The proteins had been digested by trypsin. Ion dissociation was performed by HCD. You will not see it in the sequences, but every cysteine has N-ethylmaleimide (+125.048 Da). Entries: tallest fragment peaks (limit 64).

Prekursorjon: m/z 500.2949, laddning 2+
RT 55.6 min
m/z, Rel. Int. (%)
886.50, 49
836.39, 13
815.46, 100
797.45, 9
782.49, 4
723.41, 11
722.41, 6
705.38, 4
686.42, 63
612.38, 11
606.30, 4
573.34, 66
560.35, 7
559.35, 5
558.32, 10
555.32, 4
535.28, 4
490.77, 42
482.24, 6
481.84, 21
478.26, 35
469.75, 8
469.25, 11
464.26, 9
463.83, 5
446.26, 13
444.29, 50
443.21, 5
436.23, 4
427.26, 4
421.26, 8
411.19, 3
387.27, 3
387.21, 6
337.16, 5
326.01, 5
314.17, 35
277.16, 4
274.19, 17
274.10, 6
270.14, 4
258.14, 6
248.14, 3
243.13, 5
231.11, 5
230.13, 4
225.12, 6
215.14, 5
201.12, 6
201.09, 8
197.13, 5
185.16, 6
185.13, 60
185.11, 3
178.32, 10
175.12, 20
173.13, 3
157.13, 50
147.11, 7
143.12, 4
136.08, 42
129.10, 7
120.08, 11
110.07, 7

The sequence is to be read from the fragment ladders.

With m/z 500.2949 and charge 2+, the precursor has a neutral mass of 998.575 Da.

y series, read from the C-terminus, starting from water plus a proton (19.018):
y1 175.12: +156.10 = R
y2 274.19: +99.07 = V
y3 387.27: +113.08 = L/I
y4 444.29: +57.02 = G
y5 573.34: +129.05 = E
y6 686.42: +113.08 = L/I
y7 815.46: +129.04 = E
y8 886.50: +71.04 = A
Spacing between the final y ion and MH+: 113.08 = L/I

The b series is read from the N-terminus and starts from a proton (1.007):
b2 185.13: +184.12 = a gap (could be A + L/I, in either order)
b3 314.17: +129.04 = E
b4 427.26: +113.09 = L/I

The spectrum matches LAELEGIVR, whose calculated mass is 998.576 Da. Note that the steps do not separate L from I.

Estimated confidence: 0.99
Explained peaks: 157.13 a2, 175.12 y1, 185.13 b2, 201.09 int AE, 215.14 int EL-CO, 225.12 int EL-H2O, 243.13 int EL, 274.19 y2, 314.17 b3, 387.27 y3, 427.26 b4, 443.21 int AELE, 444.29 y4, 555.32 y5-H2O, 573.34 y5, 686.42 y6, 797.45 y7-H2O, 815.46 y7, 886.50 y8